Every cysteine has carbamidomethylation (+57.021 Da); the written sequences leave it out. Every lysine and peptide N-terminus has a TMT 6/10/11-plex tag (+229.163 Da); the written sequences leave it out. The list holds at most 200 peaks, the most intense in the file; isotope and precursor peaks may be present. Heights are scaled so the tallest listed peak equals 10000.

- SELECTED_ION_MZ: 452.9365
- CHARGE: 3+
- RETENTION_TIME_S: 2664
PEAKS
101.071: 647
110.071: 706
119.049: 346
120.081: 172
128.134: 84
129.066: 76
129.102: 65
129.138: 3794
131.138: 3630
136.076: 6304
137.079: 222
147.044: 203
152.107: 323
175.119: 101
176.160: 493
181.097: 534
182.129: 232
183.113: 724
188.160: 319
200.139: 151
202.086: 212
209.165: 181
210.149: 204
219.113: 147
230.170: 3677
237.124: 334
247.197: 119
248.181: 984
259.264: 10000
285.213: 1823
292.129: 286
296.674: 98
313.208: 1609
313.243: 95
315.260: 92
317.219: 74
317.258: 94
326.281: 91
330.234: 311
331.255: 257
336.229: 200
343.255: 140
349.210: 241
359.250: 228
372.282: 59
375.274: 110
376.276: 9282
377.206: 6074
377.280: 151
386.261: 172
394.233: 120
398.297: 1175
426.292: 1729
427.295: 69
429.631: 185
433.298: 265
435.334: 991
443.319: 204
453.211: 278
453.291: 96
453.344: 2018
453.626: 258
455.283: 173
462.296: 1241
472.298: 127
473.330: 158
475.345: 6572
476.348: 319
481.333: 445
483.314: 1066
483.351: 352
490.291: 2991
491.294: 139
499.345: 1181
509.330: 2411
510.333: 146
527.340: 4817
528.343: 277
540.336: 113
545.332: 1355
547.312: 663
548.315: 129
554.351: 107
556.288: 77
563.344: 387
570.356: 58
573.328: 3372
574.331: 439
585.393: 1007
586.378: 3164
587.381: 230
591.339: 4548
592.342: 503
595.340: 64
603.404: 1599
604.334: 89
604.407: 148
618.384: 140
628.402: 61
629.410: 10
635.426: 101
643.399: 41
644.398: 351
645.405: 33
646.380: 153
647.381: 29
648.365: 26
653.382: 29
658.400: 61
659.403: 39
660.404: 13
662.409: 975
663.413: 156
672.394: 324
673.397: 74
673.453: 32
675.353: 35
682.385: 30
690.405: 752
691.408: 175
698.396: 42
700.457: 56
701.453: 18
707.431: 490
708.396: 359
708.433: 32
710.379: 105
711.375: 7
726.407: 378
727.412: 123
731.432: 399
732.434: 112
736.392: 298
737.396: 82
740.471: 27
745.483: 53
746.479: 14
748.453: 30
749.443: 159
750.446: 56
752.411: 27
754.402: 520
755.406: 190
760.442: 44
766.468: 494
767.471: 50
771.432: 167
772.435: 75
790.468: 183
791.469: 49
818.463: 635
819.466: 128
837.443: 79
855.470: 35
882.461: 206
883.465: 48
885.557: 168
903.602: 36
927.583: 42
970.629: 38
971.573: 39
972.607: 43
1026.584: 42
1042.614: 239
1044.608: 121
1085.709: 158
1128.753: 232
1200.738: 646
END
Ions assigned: y_1 (376.28), y_2 (475.35), y_3 (603.40), y_4 (766.47), b_1 (377.21), b_2 (490.29), b_3 (591.34), b_4 (754.40), b_5 (882.46), y_1-NH3 (359.25), y_3-H2O (585.39), y_3-NH3 (586.38), y_4-H2O (748.45), y_4-NH3 (749.44), b_2-CH4SO (426.29), b_3-CH4SO (527.34), b_3-H2O (573.33), b_4-CH4SO (690.41), b_4-H2O (736.39), b_5-CH4SO (818.46), a_1 (349.21), a_2 (462.30), a_3 (563.34), a_4 (726.41), YQ internal (292.13), Imm-Q (101.07), Imm-Y (136.08), intact tag (230.17), reporter (128.13), reporter (129.14), reporter (131.14), Imm-Y isotope (137.08), y_1 isotope (377.28), b_2-CH4SO isotope (427.30), y_2 isotope (476.35), b_2 isotope (491.29), b_3-CH4SO isotope (528.34), b_3-H2O isotope (574.33), y_3-NH3 isotope (587.38), b_3 isotope (592.34), y_3 isotope (604.41), b_4-CH4SO isotope (691.41), a_4 isotope (727.41), b_4-H2O isotope (737.40), y_4-NH3 isotope (750.45), b_4 isotope (755.41), y_4 isotope (767.47), b_5-CH4SO isotope (819.47), b_5 isotope (883.47)
Putative IDs:
* M[+15.9949]LTYQVK (0.99)
Mods: oxidation on M1
Molecular formula: C56[13C]8H107N11[15N]2O16S
Precursor error: -0.9 ppm
Bond coverage: 6 of 6
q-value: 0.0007
Precursor neutral mass: 1355.788 Da

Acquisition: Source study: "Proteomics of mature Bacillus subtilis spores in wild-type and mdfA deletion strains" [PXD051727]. The specimen is from Bacillus subtilis PY79. Conditions of this sample: strain: PY79; material: mature spores; extract: high pH reversed-phase peptide fraction; fraction: 5. The protease used was trypsin. Data acquired on Orbitrap Fusion.